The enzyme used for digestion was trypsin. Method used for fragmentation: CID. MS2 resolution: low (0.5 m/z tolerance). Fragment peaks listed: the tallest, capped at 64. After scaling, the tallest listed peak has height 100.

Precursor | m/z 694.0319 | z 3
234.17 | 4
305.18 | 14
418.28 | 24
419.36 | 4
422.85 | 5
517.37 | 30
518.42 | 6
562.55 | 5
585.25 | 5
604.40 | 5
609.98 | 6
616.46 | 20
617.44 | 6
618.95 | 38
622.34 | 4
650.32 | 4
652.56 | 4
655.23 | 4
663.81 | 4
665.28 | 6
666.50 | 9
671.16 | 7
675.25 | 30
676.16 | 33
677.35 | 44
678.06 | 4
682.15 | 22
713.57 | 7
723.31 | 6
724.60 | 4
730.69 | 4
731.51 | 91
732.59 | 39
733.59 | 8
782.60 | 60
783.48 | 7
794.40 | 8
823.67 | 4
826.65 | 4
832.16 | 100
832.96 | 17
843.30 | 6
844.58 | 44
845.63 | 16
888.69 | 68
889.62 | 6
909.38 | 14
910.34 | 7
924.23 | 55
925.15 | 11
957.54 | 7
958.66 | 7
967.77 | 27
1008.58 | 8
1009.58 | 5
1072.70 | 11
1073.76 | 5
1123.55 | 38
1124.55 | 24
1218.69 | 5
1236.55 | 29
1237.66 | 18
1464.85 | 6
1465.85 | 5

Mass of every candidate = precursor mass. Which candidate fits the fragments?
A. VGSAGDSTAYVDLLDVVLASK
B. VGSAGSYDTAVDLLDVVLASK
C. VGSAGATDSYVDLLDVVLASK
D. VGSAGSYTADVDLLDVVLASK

VGSAGSYTADVDLLDVVLASK, listed as D. Matched b and y ions by option: 16 for A, 16 for B, 15 for C and 18 for D.

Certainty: firm
Peak annotations:
234.17	y2
305.18	y3
418.28	y4
419.36	y4 M+1
422.85	y8^2
517.37	y5
518.42	y5 M+1
604.40	b7-18
609.98	b13-18^2
616.46	y6
617.44	y6 M+1
618.95	b13^2
622.34	b7
666.50	b14-18^2
675.25	b14^2
723.31	b8
731.51	y7
732.59	y7 M+1
782.60	b16^2
794.40	b9
832.16	b17^2
844.58	y8
845.63	y8 M+1
888.69	b18^2
909.38	b10
910.34	b10 M+1
924.23	b19^2
957.54	y9
967.77	b20^2
1008.58	b11
1009.58	b11 M+1
1072.70	y10
1073.76	y10 M+1
1123.55	b12
1124.55	b12 M+1
1218.69	b13-18
1236.55	b13
1237.66	b13 M+1
1464.85	b15
1465.85	b15 M+1